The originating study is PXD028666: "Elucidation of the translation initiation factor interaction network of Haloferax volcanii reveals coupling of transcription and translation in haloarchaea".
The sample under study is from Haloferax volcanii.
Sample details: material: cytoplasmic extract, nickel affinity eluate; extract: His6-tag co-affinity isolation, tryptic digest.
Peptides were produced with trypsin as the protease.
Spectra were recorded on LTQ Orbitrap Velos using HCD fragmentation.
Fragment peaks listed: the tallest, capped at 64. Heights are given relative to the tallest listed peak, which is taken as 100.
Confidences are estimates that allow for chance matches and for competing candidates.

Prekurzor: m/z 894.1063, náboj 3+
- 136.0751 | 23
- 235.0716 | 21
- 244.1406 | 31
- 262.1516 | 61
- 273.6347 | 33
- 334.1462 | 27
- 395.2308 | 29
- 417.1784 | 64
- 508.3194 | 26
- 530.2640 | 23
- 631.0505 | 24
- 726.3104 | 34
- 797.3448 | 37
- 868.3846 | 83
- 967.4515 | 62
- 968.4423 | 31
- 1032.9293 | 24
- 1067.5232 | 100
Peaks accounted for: {"262.15": "y2", "726.31": "y6", "797.34": "y7", "868.38": "y8", "967.45": "y9", "235.07": "b2", "334.15": "b3", "244.14": "y2-H2O", "417.18": "b4-H2O", "530.26": "b5-H2O", "395.23": "int LPPS", "136.08": "Y immonium"}
Sequence: M(ox)SVTLPPSLLSELDDVVAAGEYDSR (0.90)
Modifications: oxidation on M1
Error: +0.8 ppm
Share of listed intensity explained: 68%
Backbone bonds with an ion: 7 of 24
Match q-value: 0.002
Precursor neutral mass: 2679.297 Da